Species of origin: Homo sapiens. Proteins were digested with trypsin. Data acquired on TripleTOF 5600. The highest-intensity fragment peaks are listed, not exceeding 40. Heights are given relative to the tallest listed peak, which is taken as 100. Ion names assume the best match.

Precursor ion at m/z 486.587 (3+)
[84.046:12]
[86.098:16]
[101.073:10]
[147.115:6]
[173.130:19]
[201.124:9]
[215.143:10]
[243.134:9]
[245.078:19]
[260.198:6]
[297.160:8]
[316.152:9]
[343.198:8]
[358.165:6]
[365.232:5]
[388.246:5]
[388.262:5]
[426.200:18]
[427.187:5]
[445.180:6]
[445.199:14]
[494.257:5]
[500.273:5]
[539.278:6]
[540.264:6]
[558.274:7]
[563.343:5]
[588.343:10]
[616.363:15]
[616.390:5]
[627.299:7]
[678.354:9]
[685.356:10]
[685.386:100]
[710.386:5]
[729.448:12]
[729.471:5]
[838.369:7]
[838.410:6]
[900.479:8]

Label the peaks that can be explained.
147.12 [y1 +K], 260.20 [y2 +L], 588.34 [y5 +AQE], 685.39 [y6 +P], 343.20 [y6++], 900.48 [y8 +SQ], 201.12 [b2 +SL], 316.15 [b3 +D], 445.20 [b4 +E], 558.27 [b5 +I], 500.27 [y4-NH3], 427.19 [b4-H2O], 540.26 [b5-H2O], 627.30 [b6-H2O], 173.13 [a2], 243.13 [int(EI)], 245.08 [int(DE)], 358.17 [int(LDE)], 426.20 [int(PAQE)], 84.05 [imm E-H2O], 86.10 [imm L/I], 101.07 [imm Q]

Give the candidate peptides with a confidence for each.
SLDEISQPAQELK [high]

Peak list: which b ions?
b2, b3, b4 and b5.

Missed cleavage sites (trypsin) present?
No.

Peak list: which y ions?
y1, y2, y5, y6 and y8.